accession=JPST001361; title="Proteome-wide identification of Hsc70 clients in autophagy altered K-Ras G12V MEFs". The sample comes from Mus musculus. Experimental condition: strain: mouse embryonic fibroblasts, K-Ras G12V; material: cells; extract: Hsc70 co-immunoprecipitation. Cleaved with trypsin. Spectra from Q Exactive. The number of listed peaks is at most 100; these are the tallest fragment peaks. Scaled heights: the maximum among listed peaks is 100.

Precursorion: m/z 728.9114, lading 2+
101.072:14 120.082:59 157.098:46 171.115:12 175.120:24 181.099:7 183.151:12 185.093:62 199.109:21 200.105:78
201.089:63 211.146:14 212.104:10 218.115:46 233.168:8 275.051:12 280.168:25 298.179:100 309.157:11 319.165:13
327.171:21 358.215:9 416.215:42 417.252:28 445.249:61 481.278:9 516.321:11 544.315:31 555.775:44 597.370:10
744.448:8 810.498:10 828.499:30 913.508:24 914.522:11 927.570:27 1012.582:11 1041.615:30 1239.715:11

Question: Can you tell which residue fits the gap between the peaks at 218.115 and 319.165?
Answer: That is a gap of 101.050, so it matches threonine (T) (residue mass 101.048).

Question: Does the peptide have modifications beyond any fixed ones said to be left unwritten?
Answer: None to report.

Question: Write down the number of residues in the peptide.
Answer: 14 residues long.

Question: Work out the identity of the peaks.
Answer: 218.115 (y2) | 319.165 (y3) | 416.215 (y4) | 913.508 (y9) | 1012.582 (y10) | 185.093 (b2) | 298.179 (b3) | 445.249 (b4) | 544.315 (b5) | 828.499 (b8) | 927.570 (b9) | 1041.615 (b10) | 1239.715 (b12) | 200.105 (y2-H2O) | 201.089 (y2-NH3) | 280.168 (b3-H2O) | 810.498 (b8-H2O) | 157.098 (a2) | 417.252 (a4) | 516.321 (a5) | 171.115 (internal-PT-CO) | 181.099 (internal-PT-H2O) | 183.151 (internal-PL-CO) | 199.109 (internal-PT) | 211.146 (internal-PL) | 212.104 (internal-NP) | 309.157 (internal-PTQ-H2O) | 327.171 (internal-PTQ) | 358.215 (internal-PLF) | 101.072 (Imm-Q) | 120.082 (Imm-F)

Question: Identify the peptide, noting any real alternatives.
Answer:
1) SPLFVGKVVNPTQA | 99%

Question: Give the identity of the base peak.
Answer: Assignment for m/z 298.179: b3, i.e. the first 3 residues (SPL), charge 1+.

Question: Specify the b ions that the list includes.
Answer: b2, b3, b4, b5, b8, b9, b10 and b12.

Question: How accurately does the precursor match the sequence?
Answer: Error -0.2 ppm vs. calculated m/z 728.9116.

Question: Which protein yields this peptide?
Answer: Alpha-1-antiproteinase (SERPINA1, P34955, Bos taurus), residues 403 to 416.